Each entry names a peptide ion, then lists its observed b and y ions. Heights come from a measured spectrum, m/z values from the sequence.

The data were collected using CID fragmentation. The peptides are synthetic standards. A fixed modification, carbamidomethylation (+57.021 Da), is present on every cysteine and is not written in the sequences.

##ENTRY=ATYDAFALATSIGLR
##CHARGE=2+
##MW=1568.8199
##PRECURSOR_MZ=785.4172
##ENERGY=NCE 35
m/z | Abundance | Ion
288.203 | 0.11 | y_2
336.155 | 0.01 | b_3
345.224 | 0.34 | y_3
359.216 | 0.01 | y_7++
451.182 | 0.04 | b_4
451.277 | 0.04 | y_9++
458.309 | 0.43 | y_4
522.219 | 0.07 | b_5
545.341 | 0.73 | y_5
560.330 | 0.01 | y_11++
646.388 | 0.96 | y_6
669.288 | 0.14 | b_6
699.375 | 0.24 | y_13++
717.425 | 1.00 | y_7
740.325 | 0.21 | b_7
749.899 | 0.01 | y_14++
830.509 | 0.59 | y_8
853.409 | 0.38 | b_8
901.547 | 0.54 | y_9
924.446 | 0.39 | b_9
1025.494 | 0.35 | b_10
1048.615 | 0.35 | y_10
1112.526 | 0.09 | b_11
1119.652 | 0.07 | y_11
1225.610 | 0.05 | b_12
1234.679 | 0.05 | y_12
1282.631 | 0.17 | b_13
1395.715 | 0.08 | b_14
1397.742 | 0.02 | y_13

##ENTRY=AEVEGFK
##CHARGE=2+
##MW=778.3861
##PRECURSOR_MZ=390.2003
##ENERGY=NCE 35
m/z | Abundance | Ion
147.113 | 0.01 | y_1
201.087 | 0.37 | b_2
290.160 | 0.02 | y_5++
294.181 | 0.01 | y_2
300.155 | 0.06 | b_3
351.203 | 0.08 | y_3
354.682 | 0.01 | y_6++
429.198 | 0.03 | b_4
480.245 | 0.17 | y_4
486.219 | 0.01 | b_5
579.314 | 1.00 | y_5
633.288 | 0.02 | b_6
708.356 | 0.04 | y_6

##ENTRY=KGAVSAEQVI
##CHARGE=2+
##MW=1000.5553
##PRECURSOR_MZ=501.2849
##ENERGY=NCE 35
m/z | Abundance | Ion
186.124 | 0.01 | b_2
222.134 | 0.01 | b_5++
231.170 | 0.26 | y_2
257.161 | 0.02 | b_3
322.174 | 0.01 | b_7++
356.229 | 0.15 | b_4
359.229 | 0.04 | y_3
386.203 | 0.15 | b_8++
435.738 | 1.00 | b_9++
443.261 | 0.03 | b_5
488.271 | 0.05 | y_4
514.298 | 0.04 | b_6
559.309 | 0.02 | y_5
643.341 | 0.08 | b_7
646.341 | 0.09 | y_6
745.409 | 0.02 | y_7
771.400 | 0.72 | b_8
816.446 | 0.01 | y_8
870.468 | 0.39 | b_9
873.468 | 0.01 | y_9